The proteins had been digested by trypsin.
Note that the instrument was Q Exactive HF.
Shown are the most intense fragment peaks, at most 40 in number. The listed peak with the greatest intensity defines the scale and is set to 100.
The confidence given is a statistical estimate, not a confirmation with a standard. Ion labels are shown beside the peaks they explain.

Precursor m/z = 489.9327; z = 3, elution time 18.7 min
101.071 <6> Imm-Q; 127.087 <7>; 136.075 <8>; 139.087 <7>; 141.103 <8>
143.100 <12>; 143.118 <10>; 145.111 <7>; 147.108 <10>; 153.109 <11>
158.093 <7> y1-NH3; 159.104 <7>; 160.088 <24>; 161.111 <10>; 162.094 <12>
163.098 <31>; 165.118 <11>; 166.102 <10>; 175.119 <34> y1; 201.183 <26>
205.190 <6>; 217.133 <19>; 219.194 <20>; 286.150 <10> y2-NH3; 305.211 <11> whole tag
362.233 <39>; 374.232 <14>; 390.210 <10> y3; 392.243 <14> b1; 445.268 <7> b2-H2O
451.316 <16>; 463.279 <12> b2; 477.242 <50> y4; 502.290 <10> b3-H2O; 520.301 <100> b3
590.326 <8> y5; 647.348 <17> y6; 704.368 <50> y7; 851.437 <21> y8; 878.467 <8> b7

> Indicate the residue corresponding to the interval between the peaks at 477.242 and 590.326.
Delta = 113.084; match: leucine or isoleucine (L/I) (residue mass 113.084).

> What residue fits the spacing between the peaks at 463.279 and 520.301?
Taking the difference yields 57.022, in agreement with glycine (G), residue mass 57.021.

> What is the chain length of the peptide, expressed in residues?
A total of 12 residues.

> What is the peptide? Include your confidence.
(+304.21)-SAGPFGGISSQR
Probability correct: 99%

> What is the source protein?
Keratin 8 (A0A3Q1GSQ6), residues 23 to 34; it is shared, with other genes numbering 1.

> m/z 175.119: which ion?
At m/z 175.119 the ion is y1, which denotes the last residue (R), charge 1+.

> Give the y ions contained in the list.
y1, y3, y4, y5, y6, y7 and y8.

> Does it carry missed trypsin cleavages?
No site was missed.